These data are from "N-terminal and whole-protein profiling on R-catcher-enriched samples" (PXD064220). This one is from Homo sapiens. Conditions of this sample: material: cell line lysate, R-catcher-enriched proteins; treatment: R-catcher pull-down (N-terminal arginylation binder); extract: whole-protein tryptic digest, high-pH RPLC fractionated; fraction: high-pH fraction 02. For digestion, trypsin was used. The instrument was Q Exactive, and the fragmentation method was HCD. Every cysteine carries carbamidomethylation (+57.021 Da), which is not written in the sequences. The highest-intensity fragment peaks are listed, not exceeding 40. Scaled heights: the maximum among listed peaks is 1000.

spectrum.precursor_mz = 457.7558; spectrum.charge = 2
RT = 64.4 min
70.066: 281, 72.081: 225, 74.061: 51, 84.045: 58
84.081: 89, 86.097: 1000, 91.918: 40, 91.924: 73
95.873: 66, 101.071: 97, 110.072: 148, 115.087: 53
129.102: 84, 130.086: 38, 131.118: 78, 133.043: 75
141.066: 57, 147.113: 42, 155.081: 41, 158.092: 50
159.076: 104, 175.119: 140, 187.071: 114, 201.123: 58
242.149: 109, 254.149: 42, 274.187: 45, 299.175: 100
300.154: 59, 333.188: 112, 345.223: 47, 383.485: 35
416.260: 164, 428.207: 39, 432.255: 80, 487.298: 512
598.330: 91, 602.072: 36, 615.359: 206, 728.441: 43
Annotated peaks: {"175.12": "y1 +R", "274.19": "y2 +V", "345.22": "y3 +A", "416.26": "y4 +A", "487.30": "y5 +A", "615.36": "y6 +Q", "728.44": "y7 +L", "187.07": "b2 +AD", "300.15": "b3 +L", "158.09": "y1-NH3", "598.33": "y6-NH3", "159.08": "a2", "242.15": "LQ internal", "72.08": "Imm-V", "84.05": "Imm-Q-NH3", "86.10": "Imm-L/I", "101.07": "Imm-Q"}
Rank 1: ADLQAAAVR
Est. probability: 99%
Chemical formula: C38H67N13O13
Calculated mass: 913.4981 Da
Precursor mass error: -1.2 ppm
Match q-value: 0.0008
Source protein: Protein HGH1 homolog (HGH1, Q9BTY7)
Position in protein: 35-43